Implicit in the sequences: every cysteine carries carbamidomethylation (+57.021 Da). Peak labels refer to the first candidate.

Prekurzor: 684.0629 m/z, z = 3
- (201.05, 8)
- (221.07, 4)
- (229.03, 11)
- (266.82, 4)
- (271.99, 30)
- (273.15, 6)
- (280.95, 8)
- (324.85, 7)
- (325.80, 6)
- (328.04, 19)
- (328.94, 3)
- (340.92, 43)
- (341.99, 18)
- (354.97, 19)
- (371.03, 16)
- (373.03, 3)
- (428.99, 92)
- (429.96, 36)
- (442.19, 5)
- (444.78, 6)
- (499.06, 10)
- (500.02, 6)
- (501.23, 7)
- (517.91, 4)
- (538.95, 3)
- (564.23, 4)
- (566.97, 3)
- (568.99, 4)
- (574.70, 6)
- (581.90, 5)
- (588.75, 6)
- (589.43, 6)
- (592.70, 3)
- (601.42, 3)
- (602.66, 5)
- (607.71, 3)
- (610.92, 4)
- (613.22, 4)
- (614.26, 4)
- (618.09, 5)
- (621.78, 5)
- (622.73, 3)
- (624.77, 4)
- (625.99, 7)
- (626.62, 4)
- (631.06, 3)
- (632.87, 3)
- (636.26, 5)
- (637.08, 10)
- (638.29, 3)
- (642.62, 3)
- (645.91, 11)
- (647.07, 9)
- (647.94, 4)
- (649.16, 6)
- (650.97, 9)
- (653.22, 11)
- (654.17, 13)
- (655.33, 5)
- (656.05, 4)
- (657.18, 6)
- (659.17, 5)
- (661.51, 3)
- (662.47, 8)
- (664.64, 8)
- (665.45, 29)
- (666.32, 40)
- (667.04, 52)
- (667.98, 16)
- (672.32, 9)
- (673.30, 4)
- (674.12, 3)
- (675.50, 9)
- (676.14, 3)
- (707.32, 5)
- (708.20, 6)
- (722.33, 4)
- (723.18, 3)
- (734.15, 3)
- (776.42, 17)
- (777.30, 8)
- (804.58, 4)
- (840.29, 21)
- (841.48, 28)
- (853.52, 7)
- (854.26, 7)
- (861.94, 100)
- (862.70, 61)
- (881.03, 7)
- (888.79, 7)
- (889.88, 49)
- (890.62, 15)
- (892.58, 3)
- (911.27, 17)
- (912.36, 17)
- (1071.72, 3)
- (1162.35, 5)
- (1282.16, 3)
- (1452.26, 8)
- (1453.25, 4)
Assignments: 271.99 y2, 371.03 y3, 442.19 y4, 499.06 y5, 501.23 y9++, 614.26 y11++, 672.32 y12++, 707.32 y13++, 861.94 y16++, 911.27 y17++, 229.03 b2, 328.04 b3, 637.08 b6, 708.20 b7, 581.90 b11++, 776.42 b14++, 840.29 b16++, 889.88 b17++, 201.05 a2
Call: DLVPIVADLLINQFGAVPR
Reliability: almost certain, 99%
Competing matches: none
Formula: C95H156N24O26
Monoisotopic mass: 2049.1623 Da
Share of listed intensity explained: 30%
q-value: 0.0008
Observed mass: 2049.167 Da

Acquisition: Cleaved with trypsin. Fragmentation mode: CID. Low-resolution MS/MS; allow 0.5 m/z on fragment masses.